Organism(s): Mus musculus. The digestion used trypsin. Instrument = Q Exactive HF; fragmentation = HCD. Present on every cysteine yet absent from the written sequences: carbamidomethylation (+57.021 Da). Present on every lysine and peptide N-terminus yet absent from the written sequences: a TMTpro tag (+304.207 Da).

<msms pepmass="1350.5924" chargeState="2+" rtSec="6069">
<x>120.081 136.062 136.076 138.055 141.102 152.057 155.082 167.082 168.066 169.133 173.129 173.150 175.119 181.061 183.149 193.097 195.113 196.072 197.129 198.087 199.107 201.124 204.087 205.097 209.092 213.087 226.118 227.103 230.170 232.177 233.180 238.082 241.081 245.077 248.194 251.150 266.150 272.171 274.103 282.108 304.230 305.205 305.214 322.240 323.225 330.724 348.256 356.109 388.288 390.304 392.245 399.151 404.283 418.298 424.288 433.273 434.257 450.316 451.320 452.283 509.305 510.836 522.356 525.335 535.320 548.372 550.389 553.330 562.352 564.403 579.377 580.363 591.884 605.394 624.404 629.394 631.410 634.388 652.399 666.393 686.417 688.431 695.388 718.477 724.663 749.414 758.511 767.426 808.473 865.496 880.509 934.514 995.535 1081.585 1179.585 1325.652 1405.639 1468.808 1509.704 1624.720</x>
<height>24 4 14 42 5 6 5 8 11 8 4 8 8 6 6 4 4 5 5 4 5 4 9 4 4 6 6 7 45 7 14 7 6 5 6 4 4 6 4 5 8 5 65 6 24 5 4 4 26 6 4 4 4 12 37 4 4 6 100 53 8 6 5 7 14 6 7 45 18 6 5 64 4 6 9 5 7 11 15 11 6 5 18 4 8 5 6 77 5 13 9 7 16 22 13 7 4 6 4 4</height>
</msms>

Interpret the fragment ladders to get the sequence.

At charge 2+, a precursor m/z of 1350.5924 gives a neutral mass of 2699.170 Da.

y ions in order from the C-terminus, measured from water plus a proton (19.018):
y1 451.320: +432.302 = K(+304.21)
y2 580.363: +129.043 = E
y3 695.388: +115.025 = D
y4 808.473: +113.085 = L/I
y5 865.496: +57.023 = G
Intact peptide (MH+) less the final y ion: 1834.68 = residues left unassigned

b fragments, read from the N-terminus, starting with one proton (1.007):
b1 452.283: +451.276 = F with the terminal +304.21
b2 553.330: +101.047 = T
b3 652.399: +99.069 = V
b4 767.426: +115.027 = D
b5 880.509: +113.083 = L/I
b6 995.535: +115.026 = D

From b 995.535, y 865.496 and the neutral mass: 840.15 = residues left unassigned

These singly charged ions give only part of the sequence: FTVDLD{840.15}GLDEK. Each L may be isoleucine.

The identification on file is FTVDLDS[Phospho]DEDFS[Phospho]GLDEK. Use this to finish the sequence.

840.15 Da is S[Phospho]DEDFS[Phospho], whose residues add up to 840.162.
The peptide's calculated mass is 2699.179 Da.

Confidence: 0.99
What each peak is:
120.081	immonium F
173.129	int. TV-CO
201.124	int. TV
245.077	int. DE
305.214	tag ion
424.288	a(1)
451.320	y(1)
452.283	b(1)
525.335	a(2)
535.320	b(2)-H2O
553.330	b(2)
562.352	y(2)-H2O
580.363	y(2)
624.404	a(3)
634.388	b(3)-H2O
652.399	b(3)
695.388	y(3)
749.414	b(4)-H2O
767.426	b(4)
808.473	y(4)
865.496	y(5)
880.509	b(5)
934.514	y(6)-H3PO4
995.535	b(6)
1081.585	y(7)-H3PO4
1325.652	y(9)-H3PO4